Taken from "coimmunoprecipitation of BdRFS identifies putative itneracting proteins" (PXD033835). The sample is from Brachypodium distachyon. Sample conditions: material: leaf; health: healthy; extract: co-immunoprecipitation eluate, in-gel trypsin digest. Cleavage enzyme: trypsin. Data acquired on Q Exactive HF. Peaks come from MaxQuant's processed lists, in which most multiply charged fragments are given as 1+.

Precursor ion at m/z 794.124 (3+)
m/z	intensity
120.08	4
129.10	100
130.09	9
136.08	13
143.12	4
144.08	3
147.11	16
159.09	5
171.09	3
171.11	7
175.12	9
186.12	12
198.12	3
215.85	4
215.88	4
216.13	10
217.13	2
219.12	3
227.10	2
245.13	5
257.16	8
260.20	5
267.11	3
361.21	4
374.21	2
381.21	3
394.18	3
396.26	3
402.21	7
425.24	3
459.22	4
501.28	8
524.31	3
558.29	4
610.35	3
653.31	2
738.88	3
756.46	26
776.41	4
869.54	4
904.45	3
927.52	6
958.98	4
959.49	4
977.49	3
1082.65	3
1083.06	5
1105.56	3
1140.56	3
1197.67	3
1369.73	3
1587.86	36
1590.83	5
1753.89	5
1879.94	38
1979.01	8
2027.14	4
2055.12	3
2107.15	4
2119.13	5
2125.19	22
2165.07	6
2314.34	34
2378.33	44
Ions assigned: 147.11 = y1, 361.21 = y3, 756.46 = y7, 869.54 = y8, 1082.65 = y10, 2027.14 = y18, 257.16 = b3, 501.28 = b5, 927.52 = b9, 129.10 = y1-H2O, 130.09 = y1-NH3, 2107.15 = y19-NH3, 120.08 = immonium F
Interpretation: AGKPFVDVLKENNVLPGIKVDK, probability 90%
Formula: C109H182N28O31 | Share of listed intensity explained: 34% | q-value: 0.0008 | Protein match: Fructose-bisphosphate aldolase (LOC100825584, I1HUD0)